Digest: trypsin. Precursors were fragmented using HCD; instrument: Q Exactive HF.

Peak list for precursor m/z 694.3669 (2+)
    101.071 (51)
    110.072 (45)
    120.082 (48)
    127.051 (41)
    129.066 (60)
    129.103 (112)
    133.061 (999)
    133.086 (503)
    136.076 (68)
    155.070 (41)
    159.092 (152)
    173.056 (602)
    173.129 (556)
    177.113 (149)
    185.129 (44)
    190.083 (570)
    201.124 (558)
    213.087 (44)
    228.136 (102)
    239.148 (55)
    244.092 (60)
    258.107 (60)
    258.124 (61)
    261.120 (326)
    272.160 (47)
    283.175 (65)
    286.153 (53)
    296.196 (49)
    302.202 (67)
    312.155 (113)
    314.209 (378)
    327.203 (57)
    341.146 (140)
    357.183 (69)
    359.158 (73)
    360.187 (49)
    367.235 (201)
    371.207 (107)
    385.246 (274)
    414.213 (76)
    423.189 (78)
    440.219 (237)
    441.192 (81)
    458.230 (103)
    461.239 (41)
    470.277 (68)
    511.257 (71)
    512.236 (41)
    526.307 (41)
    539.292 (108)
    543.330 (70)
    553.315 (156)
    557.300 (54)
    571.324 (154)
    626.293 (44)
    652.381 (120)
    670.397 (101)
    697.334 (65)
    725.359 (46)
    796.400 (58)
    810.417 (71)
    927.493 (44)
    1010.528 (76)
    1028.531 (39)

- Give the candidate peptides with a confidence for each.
  SILAWVQETVAGN
Conf.: very strong, 99%

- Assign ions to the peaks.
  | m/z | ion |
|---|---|
| 133.061 | y1 |
| 190.083 | y2 |
| 261.120 | y3 |
| 360.187 | y4 |
| 461.239 | y5 |
| 201.124 | b2 |
| 314.209 | b3 |
| 385.246 | b4 |
| 571.324 | b5 |
| 670.397 | b6 |
| 927.493 | b8 |
| 1028.531 | b9 |
| 173.056 | y2-NH3 |
| 244.092 | y3-NH3 |
| 296.196 | b3-H2O |
| 367.235 | b4-H2O |
| 553.315 | b5-H2O |
| 652.381 | b6-H2O |
| 1010.528 | b9-H2O |
| 173.129 | a2 |
| 543.330 | a5 |
| 129.066 | internal-AG |
| 185.129 | internal-LA |
| 228.136 | internal-VQ |
| 258.107 | internal-QE |
| 258.124 | internal-AW |
| 272.160 | internal-TVA |
| 286.153 | internal-WV |
| 341.146 | internal-QET-H2O |
| 359.158 | internal-QET |
| 371.207 | internal-LAW |
| 414.213 | internal-WVQ |
| 470.277 | internal-LAWV |
| 101.071 | Imm-Q |
| 159.092 | Imm-W |

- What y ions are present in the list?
  y1, y2, y3, y4 and y5.

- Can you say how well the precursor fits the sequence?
  The error is +3.5 ppm, given a calculated m/z of 694.3644.

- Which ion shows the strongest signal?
  m/z 133.061 = y1; the last residue (N), charge 1+.